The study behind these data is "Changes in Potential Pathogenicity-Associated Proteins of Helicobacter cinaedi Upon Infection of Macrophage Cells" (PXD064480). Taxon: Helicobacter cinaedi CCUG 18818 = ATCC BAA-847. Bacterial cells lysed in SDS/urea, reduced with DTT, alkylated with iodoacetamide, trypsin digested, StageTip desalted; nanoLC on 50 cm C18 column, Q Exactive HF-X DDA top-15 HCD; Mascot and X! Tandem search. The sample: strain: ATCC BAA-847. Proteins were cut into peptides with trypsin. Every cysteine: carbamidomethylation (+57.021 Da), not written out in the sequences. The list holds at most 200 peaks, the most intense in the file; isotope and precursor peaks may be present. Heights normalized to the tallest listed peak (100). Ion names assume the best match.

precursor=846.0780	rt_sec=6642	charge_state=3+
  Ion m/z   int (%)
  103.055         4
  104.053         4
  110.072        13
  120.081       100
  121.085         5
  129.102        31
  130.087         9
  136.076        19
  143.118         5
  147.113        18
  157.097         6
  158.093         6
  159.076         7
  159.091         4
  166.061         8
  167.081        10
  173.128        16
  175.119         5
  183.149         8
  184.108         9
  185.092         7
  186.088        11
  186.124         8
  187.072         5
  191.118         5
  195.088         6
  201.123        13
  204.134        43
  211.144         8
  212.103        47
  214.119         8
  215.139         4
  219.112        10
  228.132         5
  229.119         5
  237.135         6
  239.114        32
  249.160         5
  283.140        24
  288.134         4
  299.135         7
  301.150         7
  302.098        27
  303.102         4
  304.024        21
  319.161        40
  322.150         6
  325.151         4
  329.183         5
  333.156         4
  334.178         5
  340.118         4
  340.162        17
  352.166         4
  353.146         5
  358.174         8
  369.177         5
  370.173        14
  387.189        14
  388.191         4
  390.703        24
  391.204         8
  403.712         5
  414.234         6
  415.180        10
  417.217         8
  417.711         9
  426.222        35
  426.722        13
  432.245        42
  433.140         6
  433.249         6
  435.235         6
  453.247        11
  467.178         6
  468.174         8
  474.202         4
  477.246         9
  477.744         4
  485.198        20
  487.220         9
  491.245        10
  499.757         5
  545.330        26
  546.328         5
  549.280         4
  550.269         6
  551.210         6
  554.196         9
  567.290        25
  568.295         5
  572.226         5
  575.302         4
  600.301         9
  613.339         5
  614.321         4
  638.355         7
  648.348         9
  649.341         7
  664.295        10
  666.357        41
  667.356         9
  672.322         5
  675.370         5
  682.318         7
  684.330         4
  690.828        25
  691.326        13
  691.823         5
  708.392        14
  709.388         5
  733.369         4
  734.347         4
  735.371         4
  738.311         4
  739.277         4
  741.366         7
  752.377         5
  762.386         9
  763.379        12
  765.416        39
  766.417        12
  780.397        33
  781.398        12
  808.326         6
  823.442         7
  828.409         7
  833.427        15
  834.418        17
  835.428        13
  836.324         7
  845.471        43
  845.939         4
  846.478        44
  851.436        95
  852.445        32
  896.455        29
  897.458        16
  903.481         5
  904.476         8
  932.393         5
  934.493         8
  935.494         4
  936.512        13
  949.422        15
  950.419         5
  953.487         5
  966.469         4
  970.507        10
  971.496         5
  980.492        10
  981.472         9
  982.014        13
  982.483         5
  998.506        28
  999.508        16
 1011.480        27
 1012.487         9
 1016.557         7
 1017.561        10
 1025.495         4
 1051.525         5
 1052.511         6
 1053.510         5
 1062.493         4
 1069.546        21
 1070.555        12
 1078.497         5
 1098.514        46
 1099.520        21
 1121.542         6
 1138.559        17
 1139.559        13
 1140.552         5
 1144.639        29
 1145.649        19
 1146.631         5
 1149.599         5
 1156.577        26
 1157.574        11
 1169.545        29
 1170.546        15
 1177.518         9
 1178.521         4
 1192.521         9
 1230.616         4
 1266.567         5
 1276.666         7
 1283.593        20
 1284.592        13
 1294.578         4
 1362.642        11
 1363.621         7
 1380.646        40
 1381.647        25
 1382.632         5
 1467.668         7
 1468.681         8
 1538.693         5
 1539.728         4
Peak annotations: 147.113: y(1) | 204.134: y(2) | 319.161: y(3) | 432.245: y(4) | 545.330: y(5) | 708.392: y(6) | 765.416: y(7) | 896.455: y(8) | 1011.480: y(9) | 1098.514: y(10) | 1169.545: y(11) | 1283.593: y(12) | 1380.646: y(13) | 690.828: y(13) 2+ | 1467.668: y(14) | 734.347: y(14) 2+ | 239.114: b(2) | 340.162: b(3) | 453.247: b(4) | 567.290: b(5) | 666.357: b(6) | 780.397: b(7) | 390.703: b(7) 2+ | 851.436: b(8) | 426.222: b(8) 2+ | 998.506: b(9) | 499.757: b(9) 2+ | 1069.546: b(10) | 1156.577: b(11) | 763.379: b(15) 2+ | 129.102: y(1)-H2O | 130.087: y(1)-NH3 | 186.124: y(2)-H2O | 301.150: y(3)-H2O | 414.234: y(4)-H2O | 1266.567: y(12)-NH3 | 1362.642: y(13)-H2O | 1363.621: y(13)-NH3 | 682.318: y(13)-NH3 2+ | 322.150: b(3)-H2O | 435.235: b(4)-H2O | 549.280: b(5)-H2O | 648.348: b(6)-H2O | 762.386: b(7)-H2O | 833.427: b(8)-H2O | 834.418: b(8)-NH3 | 417.217: b(8)-H2O 2+ | 417.711: b(8)-NH3 2+ | 980.492: b(9)-H2O | 981.472: b(9)-NH3 | 491.245: b(9)-NH3 2+ | 1051.525: b(10)-H2O | 1052.511: b(10)-NH3 | 1138.559: b(11)-H2O | 823.442: a(8) | 970.507: a(9) | 157.097: int SP-CO | 158.093: int NA-CO | 159.076: int AS | 167.081: int SP-H2O | 184.108: int PN-CO | 185.092: int SP | 186.088: int NA | 191.118: int AF-CO | 201.123: int LD-CO | 212.103: int PN | 214.119: int NV | 215.139: int TL | 219.112: int AF | 228.132: int LN | 229.119: int LD | 283.140: int PNA | 299.135: int SPN | 329.183: int TLN | 333.156: int NAF | 334.178: int GYI | 370.173: int ASPN | 485.198: int PNASD | 104.053: Imm-M | 110.072: Imm-H | 120.081: Imm-F | 136.076: Imm-Y | 121.085: Imm-F isotope | 391.204: b(7) 2+ isotope | 426.722: b(8) 2+ isotope | 433.249: y(4) isotope | 568.295: b(5) isotope | 667.356: b(6) isotope | 691.326: y(13) 2+ isotope | 691.823: y(13) 2+ 2nd isotope | 766.417: y(7) isotope | 781.398: b(7) isotope | 835.428: b(8)-NH3 isotope | 852.445: b(8) isotope | 897.458: y(8) isotope | 982.483: b(9)-NH3 isotope | 999.508: b(9) isotope | 1012.487: y(9) isotope | 1053.510: b(10)-NH3 isotope | 1070.555: b(10) isotope | 1099.520: y(10) isotope | 1139.559: b(11)-H2O isotope | 1157.574: b(11) isotope | 1170.546: y(11) isotope | 1284.592: y(12) isotope | 1381.647: y(13) isotope | 1468.681: y(14) isotope
Interpretation: THTLNVNAFASPNASDMGYILDGK
Confidence in the match: secure, 99%
Molecular formula: C110H170N30O37S
Monoisotopic mass: 2535.2064 Da
Backbone bonds with an ion: 22 of 23
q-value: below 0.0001